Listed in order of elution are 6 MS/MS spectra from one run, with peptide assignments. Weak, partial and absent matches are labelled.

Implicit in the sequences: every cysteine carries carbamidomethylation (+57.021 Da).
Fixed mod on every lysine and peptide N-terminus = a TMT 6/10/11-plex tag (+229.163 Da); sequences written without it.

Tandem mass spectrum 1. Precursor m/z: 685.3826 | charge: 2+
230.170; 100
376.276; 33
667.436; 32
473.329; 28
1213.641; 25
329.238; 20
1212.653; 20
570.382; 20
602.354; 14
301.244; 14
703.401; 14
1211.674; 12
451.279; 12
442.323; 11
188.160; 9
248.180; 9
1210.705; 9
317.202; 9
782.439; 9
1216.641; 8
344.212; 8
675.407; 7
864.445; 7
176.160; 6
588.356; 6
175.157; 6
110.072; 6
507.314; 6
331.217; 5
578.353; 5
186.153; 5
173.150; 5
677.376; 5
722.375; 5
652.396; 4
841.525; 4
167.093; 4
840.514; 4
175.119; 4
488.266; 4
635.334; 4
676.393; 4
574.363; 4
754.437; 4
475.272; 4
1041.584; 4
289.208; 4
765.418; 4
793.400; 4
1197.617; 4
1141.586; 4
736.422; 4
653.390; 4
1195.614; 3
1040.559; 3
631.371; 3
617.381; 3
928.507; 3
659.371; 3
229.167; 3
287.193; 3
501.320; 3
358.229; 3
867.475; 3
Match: TTACSLMK
Confidence: low
Runners-up: -
Peak annotations: whole tag 230.17, b1 331.22, y1 376.28, y2 507.31, y5 867.48

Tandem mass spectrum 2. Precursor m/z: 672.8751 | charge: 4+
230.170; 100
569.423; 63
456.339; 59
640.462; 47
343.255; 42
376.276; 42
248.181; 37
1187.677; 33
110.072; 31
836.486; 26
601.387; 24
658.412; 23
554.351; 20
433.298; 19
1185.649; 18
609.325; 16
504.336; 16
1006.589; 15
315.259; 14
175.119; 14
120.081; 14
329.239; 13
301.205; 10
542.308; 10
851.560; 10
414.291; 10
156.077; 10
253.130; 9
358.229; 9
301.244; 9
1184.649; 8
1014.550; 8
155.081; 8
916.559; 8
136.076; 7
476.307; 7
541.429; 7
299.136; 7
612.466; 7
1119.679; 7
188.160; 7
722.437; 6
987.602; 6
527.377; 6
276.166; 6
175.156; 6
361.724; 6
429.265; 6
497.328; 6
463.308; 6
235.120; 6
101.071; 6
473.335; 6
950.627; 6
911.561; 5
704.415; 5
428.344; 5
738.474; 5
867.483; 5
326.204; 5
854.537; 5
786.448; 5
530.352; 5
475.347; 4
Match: GPLGPAGGIGLP[Oxidation]GQSGSEGPVGPAGK
Confidence: moderate
Runners-up: -
Peak annotations: immonium Q 101.07, whole tag 230.17, int P[Oxidation]GQ 299.14, y1 376.28, y2 433.30, b3 497.33, y3 504.34, b4 554.35, y4 601.39, y5 658.41, b6 722.44, b8 836.49, y7 854.54, y8 911.56, b10 1006.59, b11 1119.68, y11 1184.65

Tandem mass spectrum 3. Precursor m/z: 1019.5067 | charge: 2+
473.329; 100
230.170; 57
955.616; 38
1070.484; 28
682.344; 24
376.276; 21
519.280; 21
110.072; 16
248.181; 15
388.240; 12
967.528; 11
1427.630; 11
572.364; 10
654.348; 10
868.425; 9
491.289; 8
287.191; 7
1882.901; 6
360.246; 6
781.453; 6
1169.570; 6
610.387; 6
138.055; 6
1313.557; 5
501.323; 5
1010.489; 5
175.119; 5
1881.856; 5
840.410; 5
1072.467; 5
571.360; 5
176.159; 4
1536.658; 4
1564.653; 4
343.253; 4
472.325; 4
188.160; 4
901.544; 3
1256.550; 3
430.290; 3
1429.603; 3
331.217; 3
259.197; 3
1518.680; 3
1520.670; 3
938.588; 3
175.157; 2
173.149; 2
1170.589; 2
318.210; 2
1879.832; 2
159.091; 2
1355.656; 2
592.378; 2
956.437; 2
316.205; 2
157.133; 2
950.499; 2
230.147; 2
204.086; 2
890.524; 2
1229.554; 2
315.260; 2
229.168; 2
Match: GTMYWSDWGNHPK selected as M+1
Confidence: very high
Runners-up: -
Theoretical neutral mass: 2035.9980 Da | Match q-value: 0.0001 | Order not shown by the fragments: S6-D7, G9-N10
Peak annotations: immonium H 110.07, immonium W 159.09, whole tag 230.17, a1 259.20, b1 287.19, a2 360.25, y1 376.28, b2 388.24, y2 473.33, a3 491.29, b3 519.28, y3-H2O 592.38, y3 610.39, a4 654.35, b4 682.34, y5 781.45, b5 868.43, y6-NH3 950.50, y6 967.53, precursor-NH3++ 1010.49, b7 1070.48, b8 1256.55, y9 1355.66, b10 1427.63

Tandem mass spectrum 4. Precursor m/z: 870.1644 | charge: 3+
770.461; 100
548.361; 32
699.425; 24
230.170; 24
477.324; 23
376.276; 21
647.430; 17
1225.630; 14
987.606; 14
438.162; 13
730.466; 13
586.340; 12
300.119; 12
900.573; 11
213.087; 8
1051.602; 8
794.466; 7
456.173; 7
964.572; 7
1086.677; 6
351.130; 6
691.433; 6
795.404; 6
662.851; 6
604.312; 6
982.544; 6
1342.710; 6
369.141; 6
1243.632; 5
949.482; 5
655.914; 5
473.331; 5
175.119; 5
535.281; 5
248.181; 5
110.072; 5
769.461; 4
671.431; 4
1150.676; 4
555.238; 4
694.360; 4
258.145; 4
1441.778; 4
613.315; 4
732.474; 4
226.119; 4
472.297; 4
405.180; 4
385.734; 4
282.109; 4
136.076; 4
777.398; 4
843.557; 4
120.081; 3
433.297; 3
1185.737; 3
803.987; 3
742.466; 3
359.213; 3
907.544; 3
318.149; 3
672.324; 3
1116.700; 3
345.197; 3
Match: DTFTTPGPPYALAVVDVTKR selected as M+2
Confidence: moderate
Runners-up: -
Peak annotations: immonium F 120.08, immonium Y 136.08, y1 175.12, whole tag 230.17, b1 345.20, b4 694.36, b5-H2O 777.40, b5 795.40, b7 949.48, y8 1116.70

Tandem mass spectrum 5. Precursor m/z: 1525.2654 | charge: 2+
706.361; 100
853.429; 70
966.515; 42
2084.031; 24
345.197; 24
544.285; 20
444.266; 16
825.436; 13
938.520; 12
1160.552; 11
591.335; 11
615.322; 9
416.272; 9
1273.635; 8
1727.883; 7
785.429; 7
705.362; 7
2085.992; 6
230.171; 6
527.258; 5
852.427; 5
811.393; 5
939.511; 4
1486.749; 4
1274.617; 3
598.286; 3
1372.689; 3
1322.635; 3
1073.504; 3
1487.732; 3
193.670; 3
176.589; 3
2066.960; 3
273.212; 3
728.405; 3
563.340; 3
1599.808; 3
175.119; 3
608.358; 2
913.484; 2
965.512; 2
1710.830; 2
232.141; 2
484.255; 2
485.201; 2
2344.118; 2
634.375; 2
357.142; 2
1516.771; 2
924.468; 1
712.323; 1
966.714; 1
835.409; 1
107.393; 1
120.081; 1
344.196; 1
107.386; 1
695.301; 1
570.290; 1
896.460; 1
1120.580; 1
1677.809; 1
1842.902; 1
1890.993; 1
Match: DVFDFIPGSDQLNVISCQGLAPSQGR
Confidence: very high
Runners-up: -
Theoretical neutral mass: 3048.5178 Da | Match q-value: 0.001 | Order not shown by the fragments: P7-G8, P22-Q24
Peak annotations: immonium F 120.08, y1 175.12, whole tag 230.17, y2 232.14, b1 345.20, int PGSD 357.14, a2 416.27, b2 444.27, int PGSDQ 485.20, y5-NH3 527.26, y5 544.29, a3 563.34, b3 591.34, y6-NH3 598.29, y6 615.32, b4 706.36, y7 728.41, y8 785.43, a5 825.44, b5-H2O 835.41, b5 853.43, y9-NH3 896.46, y9 913.48, a6 938.52, b6 966.52, y10 1073.50, b8 1120.58, y11 1160.55, y12 1273.64, b10 1322.64, y13 1372.69, y14 1486.75, precursor-NH3++ 1516.77, y15 1599.81, b13 1677.81, y16 1727.88, y17 1842.90, y20 2084.03

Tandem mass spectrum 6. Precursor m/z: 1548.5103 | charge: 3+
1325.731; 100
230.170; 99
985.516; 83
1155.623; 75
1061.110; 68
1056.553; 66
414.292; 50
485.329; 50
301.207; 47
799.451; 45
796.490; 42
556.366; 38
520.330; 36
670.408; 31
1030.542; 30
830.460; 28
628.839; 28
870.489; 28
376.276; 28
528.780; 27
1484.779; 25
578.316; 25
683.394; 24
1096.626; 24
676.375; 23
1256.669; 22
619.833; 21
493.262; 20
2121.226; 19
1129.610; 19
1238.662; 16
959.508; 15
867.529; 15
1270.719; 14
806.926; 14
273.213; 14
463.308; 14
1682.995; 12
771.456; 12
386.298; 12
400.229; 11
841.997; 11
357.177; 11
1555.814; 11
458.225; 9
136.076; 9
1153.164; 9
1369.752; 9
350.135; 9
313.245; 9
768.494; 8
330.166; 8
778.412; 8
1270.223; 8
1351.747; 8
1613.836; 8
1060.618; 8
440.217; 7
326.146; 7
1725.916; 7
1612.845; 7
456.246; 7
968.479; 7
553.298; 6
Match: AIAANEADAVTLDAGLVYDAYLAPNNLKPVVAEFYGSK selected as M+2
Confidence: very high
Runners-up: -
Theoretical neutral mass: 4640.4986 Da | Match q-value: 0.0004 | Order not shown by the fragments: V17-D19, A20-Y21, P24-L27, P29-V30
Peak annotations: immonium Y 136.08, whole tag 230.17, a1 273.21, b1 301.21, int PNN 326.15, int TLD 330.17, int YDA 350.14, int ADAV 357.18, y1 376.28, a2 386.30, b2 414.29, y2 463.31, b3 485.33, y3 520.33, b4 556.37, b5 670.41, y4 683.39, a6 771.46, int PNNLK 796.49, b6 799.45, y5 830.46, y11++ 842.00, b7 870.49, y6 959.51, b8 985.52, y7 1030.54, b9 1056.55, y15++ 1061.11, y16++ 1096.63, y8 1129.61, y17++ 1153.16, b10 1155.62, b11-H2O 1238.66, b11 1256.67, y19++ 1270.22, y19++ M+1 1270.72, y10 1325.73, b12-H2O 1351.75, b12 1369.75, b13 1484.78, b14 1555.81, b15 1612.85, b15 M+1 1613.84, y11 1683.00, b16 1725.92, y15 2121.23

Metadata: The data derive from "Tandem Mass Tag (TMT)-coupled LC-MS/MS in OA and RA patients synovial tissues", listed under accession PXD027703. The biological material was derived from Homo sapiens. The sample: run type: fraction series; material: synovial tissue; mixed groups: rheumatoid arthritis pools and osteoarthritis pools; extract: high pH reversed-phase peptide fraction. The digesting enzyme was trypsin. Instrument: Q Exactive; fragmentation: HCD.